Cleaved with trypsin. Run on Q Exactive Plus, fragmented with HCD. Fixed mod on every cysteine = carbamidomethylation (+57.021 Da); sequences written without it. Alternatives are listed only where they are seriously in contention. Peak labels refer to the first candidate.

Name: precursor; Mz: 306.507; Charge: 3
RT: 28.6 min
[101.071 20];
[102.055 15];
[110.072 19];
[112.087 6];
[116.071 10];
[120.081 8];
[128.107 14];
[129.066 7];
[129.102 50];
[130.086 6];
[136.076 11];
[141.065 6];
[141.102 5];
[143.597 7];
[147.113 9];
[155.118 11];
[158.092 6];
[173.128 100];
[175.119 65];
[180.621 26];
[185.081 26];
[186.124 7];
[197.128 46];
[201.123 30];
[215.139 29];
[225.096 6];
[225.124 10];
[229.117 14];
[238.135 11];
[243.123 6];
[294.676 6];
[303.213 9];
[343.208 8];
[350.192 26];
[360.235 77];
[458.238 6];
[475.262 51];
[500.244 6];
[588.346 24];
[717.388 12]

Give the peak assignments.
175.119 (y1 +R) | 303.213 (y2 +K) | 360.235 (y3 +G) | 180.621 (y3++) | 475.262 (y4 +D) | 238.135 (y4++) | 588.346 (y5 +L) | 294.676 (y5++) | 717.388 (y6 +E) | 201.123 (b2 +TV) | 158.092 (y1-NH3) | 143.597 (y2-NH3++) | 343.208 (y3-NH3) | 458.238 (y4-NH3) | 350.192 (y6-H2O++) | 173.128 (a2) | 186.124 (GK internal) | 229.117 (VE internal) | 102.055 (immonium E) | 112.087 (immonium R-NH3)

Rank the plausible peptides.
* TVELDGKR (secure)